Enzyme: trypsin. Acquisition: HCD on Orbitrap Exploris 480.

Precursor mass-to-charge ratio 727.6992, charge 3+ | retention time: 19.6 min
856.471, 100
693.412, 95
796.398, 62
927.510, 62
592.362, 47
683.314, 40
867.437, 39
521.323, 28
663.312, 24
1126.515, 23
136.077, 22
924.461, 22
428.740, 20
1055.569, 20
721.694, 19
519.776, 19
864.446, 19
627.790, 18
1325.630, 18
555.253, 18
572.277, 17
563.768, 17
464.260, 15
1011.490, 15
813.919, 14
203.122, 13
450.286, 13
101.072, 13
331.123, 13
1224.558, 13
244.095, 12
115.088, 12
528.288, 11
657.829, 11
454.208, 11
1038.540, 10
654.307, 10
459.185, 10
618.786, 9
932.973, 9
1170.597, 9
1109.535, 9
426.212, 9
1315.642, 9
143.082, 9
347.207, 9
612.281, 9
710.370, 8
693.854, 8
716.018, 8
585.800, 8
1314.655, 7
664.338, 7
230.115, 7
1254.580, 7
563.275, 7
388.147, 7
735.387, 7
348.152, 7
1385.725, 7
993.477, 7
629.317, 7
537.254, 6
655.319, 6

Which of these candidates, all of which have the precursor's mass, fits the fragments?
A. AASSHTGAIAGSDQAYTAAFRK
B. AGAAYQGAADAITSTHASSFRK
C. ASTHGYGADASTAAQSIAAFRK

A = AASSHTGAIAGSDQAYTAAFRK. Matched b and y ion counts: 35 for A, 1 for B and 5 for C.

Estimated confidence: near certain, 99%
Fragment ions:
ion	m/z
Q immonium	101.072
a2	115.088
Y immonium	136.077
b2	143.082
b3	230.115
int(DQ)	244.095
y6 2+	347.207
int(GSDQ)	388.147
a5	426.212
y7 2+	428.740
y3	450.286
b5	454.208
y8 2+	464.260
y9-NH3 2+	519.776
y4	521.323
y9 2+	528.288
b6	555.253
b13 2+	563.768
y10 2+	585.800
y5	592.362
b7	612.281
b14-H2O 2+	618.786
b14 2+	627.790
y11 2+	629.317
b15-H2O 2+	654.307
a8	655.319
y12 2+	657.829
b15 2+	663.312
b8	683.314
y6	693.412
p-H2O 3+	721.694
b9	796.398
y16 2+	813.919
y7	856.471
y17 2+	864.446
b10	867.437
b11	924.461
y8	927.510
y18 2+	932.973
b12-H2O	993.477
b12	1011.490
y9-NH3	1038.540
y9	1055.569
b13	1126.515
y10	1170.597
b14	1254.580
y12	1314.655
b15	1325.630